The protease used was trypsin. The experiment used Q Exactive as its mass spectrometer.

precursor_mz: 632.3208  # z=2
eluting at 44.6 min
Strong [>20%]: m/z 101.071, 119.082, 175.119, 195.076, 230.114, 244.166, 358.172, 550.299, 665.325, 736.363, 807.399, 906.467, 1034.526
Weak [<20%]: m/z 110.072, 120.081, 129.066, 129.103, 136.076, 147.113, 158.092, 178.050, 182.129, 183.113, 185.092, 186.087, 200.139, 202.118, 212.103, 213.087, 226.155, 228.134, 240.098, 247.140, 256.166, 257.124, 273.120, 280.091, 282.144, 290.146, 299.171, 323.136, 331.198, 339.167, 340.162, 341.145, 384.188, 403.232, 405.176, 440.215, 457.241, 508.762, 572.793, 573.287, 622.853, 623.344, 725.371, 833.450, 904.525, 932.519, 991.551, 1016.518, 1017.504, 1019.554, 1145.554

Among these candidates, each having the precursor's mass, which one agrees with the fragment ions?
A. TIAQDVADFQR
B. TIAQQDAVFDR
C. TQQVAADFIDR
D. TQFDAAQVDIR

It is C, TQQVAADFIDR.

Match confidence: 99%
Interpreted peaks: [(230.114, "b2"), (807.399, "y7"), (1034.526, "y9"), (906.467, "y8"), (175.119, "y1"), (358.172, "b3"), (550.299, "y4"), (101.071, "imm Q"), (736.363, "y6"), (665.325, "y5"), (1017.504, "y9-17"), (508.762, "y9-18^2"), (200.139, "QV-28 internal"), (212.103, "b2-18"), (120.081, "imm F"), (341.145, "b3-17"), (228.134, "QV internal"), (457.241, "b4"), (202.118, "a2"), (290.146, "y2"), (1016.518, "y9-18"), (572.793, "y10-18^2"), (257.124, "QQ internal"), (213.087, "b2-17"), (403.232, "y3"), (1145.554, "y10-17"), (573.287, "y10-17^2"), (340.162, "b3-18"), (299.171, "QVA internal"), (440.215, "b4-17"), (158.092, "y1-17"), (273.120, "y2-17"), (405.176, "AADF internal")]